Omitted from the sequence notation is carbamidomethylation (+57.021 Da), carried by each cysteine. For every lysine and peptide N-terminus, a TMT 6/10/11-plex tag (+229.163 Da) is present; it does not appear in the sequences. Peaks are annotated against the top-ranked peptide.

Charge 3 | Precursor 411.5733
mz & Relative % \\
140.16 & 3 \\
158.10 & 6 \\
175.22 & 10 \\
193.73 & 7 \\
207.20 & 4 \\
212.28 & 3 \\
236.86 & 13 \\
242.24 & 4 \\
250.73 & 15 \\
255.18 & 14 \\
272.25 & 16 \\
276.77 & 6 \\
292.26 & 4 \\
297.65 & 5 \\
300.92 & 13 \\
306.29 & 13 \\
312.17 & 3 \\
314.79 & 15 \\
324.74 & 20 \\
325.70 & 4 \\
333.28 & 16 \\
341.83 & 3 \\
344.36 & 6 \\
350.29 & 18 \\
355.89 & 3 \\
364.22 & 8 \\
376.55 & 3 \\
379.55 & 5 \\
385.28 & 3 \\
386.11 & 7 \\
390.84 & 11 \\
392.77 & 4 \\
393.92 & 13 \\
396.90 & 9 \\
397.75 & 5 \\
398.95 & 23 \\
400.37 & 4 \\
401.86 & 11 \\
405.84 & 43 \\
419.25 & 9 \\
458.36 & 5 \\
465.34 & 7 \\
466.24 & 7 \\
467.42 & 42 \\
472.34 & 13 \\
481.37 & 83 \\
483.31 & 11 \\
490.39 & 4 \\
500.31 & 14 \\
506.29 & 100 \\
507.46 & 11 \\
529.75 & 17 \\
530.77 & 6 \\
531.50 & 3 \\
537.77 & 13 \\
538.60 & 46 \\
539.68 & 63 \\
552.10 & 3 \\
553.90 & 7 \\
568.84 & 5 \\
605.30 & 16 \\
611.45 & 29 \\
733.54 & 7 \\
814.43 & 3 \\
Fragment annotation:
175.22 y1
272.25 y2
419.25 y3
506.29 y4
605.30 y5
733.54 y6
500.31 b2
250.73 b2(2+)
314.79 b3(2+)
364.22 b4(2+)
814.43 b5
481.37 b6(2+)
529.75 b7(2+)
158.10 y1-NH3
255.18 y2-NH3
483.31 b2-NH3
611.45 b3-NH3
398.95 b5-H2O(2+)
472.34 a2 or b6-H2O(2+)
405.84 parent-H2O(3+)
507.46 y4 isotope
Suggested sequence: RNQVSFPR
Assignment confidence: almost certain
Other contenders: n/a
Mods: only the fixed ones
Elemental formula: C51[13C]4H90N17[15N]O14
Precursor mass error: -0.6 ppm
Intensity explained: 51%
Bond coverage: 6 of 7
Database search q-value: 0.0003
Protein match: Ribosomal protein L15 (PAPYR_7334, A0ABQ8UDB3)
Protein positions: 193-200
Neutral mass: 1231.698 Da

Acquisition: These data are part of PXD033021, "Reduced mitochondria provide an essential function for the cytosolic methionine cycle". The biological source of the sample is Paratrimastix pyriformis. Sample details: material: cells; tmt channels: differential centrifugation subcellular fractions (LOPIT). Peptides were generated by digestion with trypsin. The fragmentation method was CID, and the measurements were made on Orbitrap Fusion. Fragments were measured at unit resolution, so match them within 0.5 m/z.